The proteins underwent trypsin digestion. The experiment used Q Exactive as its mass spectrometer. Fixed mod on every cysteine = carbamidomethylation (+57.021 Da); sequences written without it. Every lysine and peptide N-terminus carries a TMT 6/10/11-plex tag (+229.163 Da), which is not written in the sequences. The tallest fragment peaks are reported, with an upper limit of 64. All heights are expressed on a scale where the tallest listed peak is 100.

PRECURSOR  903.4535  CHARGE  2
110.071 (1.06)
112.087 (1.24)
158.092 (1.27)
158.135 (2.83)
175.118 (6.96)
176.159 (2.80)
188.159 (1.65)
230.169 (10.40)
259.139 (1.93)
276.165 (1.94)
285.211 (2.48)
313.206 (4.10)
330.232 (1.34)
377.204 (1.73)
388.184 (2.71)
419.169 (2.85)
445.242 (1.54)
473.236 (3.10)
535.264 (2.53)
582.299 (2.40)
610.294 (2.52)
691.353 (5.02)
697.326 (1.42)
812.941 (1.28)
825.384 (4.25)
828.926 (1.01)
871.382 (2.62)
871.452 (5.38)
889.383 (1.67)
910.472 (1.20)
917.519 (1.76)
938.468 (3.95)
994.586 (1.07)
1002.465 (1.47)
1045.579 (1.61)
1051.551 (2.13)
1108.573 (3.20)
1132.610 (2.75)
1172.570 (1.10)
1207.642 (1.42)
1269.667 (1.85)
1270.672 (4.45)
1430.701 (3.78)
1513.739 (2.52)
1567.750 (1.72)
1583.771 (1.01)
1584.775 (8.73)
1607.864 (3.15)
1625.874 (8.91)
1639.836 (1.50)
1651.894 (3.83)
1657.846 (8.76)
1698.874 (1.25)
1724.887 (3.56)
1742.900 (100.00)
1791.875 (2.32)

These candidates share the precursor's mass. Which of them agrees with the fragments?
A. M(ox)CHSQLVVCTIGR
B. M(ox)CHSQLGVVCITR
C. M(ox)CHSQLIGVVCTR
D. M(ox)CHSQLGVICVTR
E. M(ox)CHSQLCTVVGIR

Option C: M(ox)CHSQLIGVVCTR.

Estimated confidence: 99%
Identified fragments:
  175.118 y1
  276.165 y2
  535.264 y4
  691.353 y6
  917.519 y8
  1045.579 y9
  1132.610 y10
  1269.667 y11
  377.204 b1
  889.383 b5
  1002.465 b6
  1172.570 b8
  158.092 y1-NH3
  259.139 y2-NH3
  419.169 y3-NH3
  473.236 b2-CH4SO
  610.294 b3-CH4SO
  697.326 b4-CH4SO
  825.384 b5-CH4SO
  938.468 b6-CH4SO
  1051.551 b7-CH4SO
  1108.573 b8-CH4SO
  1207.642 b9-CH4SO
  871.452 prec-CH4SO++
  110.071 imm(H)
  112.087 imm(R-NH3)
  230.169 whole tag